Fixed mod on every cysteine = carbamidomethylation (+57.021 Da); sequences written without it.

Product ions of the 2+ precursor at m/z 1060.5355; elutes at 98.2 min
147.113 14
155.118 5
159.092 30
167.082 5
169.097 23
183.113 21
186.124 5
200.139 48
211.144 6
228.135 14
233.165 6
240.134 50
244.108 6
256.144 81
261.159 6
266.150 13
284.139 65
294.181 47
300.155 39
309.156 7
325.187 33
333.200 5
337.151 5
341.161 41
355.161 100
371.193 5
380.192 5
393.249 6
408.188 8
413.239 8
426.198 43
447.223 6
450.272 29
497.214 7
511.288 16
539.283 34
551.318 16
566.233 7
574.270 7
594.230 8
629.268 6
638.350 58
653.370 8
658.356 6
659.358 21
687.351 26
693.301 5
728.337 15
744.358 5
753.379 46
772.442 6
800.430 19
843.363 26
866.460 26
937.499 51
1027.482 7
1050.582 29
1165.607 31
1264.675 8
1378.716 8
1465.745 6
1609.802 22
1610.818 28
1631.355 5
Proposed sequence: NLPWGSSNVDIAIDSTGVFK
P(correct): 99%
Chemical formula: C95H146N24O31 | Theoretical neutral mass: 2119.0586 Da | Precursor error: -1.0 ppm | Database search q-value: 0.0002 | Termini: one end was not made by the enzyme | Residues the ladder does not order: N1-L2, G5-S6
Fragment matches:
mz,ion
147.113,y1
159.092,imm W
200.139,a2
228.135,b2
294.181,y2
300.155,internal DIA
325.187,b3
341.161,internal PWG
393.249,y3
413.239,internal DIAI
450.272,y4
551.318,y5
629.268,internal PWGSSN
638.350,y6
753.379,y7
866.460,y8
937.499,y9
1050.582,y10
1165.607,y11
1264.675,y12
1378.716,y13
1465.745,y14
1609.802,y16
1610.818,y16 M+1

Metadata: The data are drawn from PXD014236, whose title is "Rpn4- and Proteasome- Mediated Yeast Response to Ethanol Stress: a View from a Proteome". The sample was sourced from Saccharomyces cerevisiae. Sample details: medium: YPD. The protease used was trypsin. Note that the instrument was Q Exactive HF.